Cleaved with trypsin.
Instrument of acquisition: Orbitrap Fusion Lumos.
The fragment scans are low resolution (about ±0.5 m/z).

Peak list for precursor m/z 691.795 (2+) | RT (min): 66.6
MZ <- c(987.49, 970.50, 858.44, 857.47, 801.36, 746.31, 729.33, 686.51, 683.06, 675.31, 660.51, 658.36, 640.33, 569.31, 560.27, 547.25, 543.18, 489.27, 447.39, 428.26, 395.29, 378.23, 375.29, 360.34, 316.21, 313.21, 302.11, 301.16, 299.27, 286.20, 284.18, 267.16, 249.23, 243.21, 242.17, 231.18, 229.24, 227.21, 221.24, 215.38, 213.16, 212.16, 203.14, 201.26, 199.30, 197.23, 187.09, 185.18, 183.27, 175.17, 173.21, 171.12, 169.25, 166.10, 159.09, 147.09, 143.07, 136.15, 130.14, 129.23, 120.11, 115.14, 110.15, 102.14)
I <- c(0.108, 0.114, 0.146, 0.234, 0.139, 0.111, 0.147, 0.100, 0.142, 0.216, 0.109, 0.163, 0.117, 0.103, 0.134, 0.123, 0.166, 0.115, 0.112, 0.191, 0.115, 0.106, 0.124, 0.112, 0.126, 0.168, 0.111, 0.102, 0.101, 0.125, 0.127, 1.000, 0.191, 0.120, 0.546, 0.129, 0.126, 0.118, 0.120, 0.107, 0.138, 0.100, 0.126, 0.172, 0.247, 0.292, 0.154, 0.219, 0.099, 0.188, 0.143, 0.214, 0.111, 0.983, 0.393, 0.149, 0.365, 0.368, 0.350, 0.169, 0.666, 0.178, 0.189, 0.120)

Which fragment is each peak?
* 166.10 = y1
* 267.16 = y2
* 143.07 = b2
* 242.17 = b3
* 313.21 = b4
* 428.26 = b5
* 801.36 = b9
* 987.49 = b10
* 378.23 = y3-H2O
* 115.14 = a2
* 683.06 = precursor-H2O²⁺
* 120.11 = immonium F
* 159.09 = immonium W

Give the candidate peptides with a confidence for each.
AAVADGSDNWETF
Estimated probability: 0.99
Other contenders: none in contention

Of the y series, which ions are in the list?
y1 and y2.

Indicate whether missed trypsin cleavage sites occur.
No missed sites.

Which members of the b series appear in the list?
b2, b3, b4, b5, b9 and b10.